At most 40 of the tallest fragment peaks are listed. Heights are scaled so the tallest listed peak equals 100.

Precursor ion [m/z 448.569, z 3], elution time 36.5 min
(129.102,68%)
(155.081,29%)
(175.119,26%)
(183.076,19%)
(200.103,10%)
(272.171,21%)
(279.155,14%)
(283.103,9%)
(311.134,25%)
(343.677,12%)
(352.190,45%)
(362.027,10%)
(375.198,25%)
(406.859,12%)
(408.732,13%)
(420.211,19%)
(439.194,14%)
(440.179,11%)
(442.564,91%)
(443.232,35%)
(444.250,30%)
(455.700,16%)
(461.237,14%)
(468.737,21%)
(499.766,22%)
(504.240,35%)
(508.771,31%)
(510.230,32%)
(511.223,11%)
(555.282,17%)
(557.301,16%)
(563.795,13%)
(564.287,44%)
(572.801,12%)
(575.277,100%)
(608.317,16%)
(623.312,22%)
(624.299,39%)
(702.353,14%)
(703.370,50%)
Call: QAQEAIKAEAER (prob. 0.99)
Modified residues: none | Elemental formula: C55H94N18O21 | Calculated mass: 1342.6841 Da | Backbone bonds with an ion: 10 of 11 | Neutral mass: 1342.685 Da | Order not fixed by the main ion series: A10-E11
Marked peaks:
175.119,y1
183.076,b2-NH3
200.103,b2
311.134,b3-NH3
343.677,y6-NH3++
352.190,y6++
375.198,y3
408.732,y7++
439.194,b4-H2O
440.179,b4-NH3
442.564,p-H2O+++
444.250,y8++
499.766,y9-H2O++
504.240,y4
508.771,y9++
510.230,b5-H2O
563.795,y10-H2O++
564.287,y10-NH3++
572.801,y10++
575.277,y5
608.317,y11++
623.312,b6-H2O
624.299,b6-NH3
703.370,y6

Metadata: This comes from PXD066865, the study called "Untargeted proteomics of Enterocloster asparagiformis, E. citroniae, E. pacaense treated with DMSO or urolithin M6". The sample: material: cell lysate; treatment: vehicle (DMSO); time: 4 h. The enzyme used for digestion was trypsin. Run on Orbitrap Fusion.